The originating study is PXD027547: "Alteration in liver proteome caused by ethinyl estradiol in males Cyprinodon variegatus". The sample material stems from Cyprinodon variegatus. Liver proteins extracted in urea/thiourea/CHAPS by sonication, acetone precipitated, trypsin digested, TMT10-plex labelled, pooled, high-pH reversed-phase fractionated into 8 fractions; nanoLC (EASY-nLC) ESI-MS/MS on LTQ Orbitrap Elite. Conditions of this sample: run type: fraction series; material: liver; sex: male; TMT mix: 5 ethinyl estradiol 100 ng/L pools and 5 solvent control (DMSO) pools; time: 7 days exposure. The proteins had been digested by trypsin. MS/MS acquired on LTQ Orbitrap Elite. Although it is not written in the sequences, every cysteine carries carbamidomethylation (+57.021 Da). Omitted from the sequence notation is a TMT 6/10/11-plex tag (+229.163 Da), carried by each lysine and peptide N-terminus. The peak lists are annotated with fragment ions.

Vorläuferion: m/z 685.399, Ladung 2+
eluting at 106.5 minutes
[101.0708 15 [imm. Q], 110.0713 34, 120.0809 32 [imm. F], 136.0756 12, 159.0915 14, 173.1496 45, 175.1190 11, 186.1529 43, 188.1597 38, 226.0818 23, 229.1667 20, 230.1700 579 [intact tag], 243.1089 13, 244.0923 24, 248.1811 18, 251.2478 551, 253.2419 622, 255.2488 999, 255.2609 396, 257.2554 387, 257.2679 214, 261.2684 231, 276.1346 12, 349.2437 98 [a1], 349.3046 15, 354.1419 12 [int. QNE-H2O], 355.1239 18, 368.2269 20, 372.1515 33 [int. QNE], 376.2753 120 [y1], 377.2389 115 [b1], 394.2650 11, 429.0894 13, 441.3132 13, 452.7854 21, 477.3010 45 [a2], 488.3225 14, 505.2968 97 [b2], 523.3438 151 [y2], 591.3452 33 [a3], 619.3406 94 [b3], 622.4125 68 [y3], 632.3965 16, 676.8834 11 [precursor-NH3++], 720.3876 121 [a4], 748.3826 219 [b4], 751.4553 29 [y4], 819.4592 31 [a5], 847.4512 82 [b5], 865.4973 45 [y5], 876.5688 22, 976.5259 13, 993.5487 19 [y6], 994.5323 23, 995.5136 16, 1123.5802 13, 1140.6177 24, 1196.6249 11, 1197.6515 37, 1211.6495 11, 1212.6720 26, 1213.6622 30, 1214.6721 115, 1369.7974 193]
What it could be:
#1 FQNEVFK [99%]
Chemical formula: C59[13C]8H102N12[15N]2O16 | Theoretical neutral mass: 1368.7807 Da | Intensity explained: 32% | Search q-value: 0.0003 | From protein: Carnitine O-palmitoyltransferase 2, mitochondrial (A0A3Q2CFS4) | Protein's organism: Cyprinodon variegatus | Precursor neutral mass: 1368.783 Da | Order taken from the database: none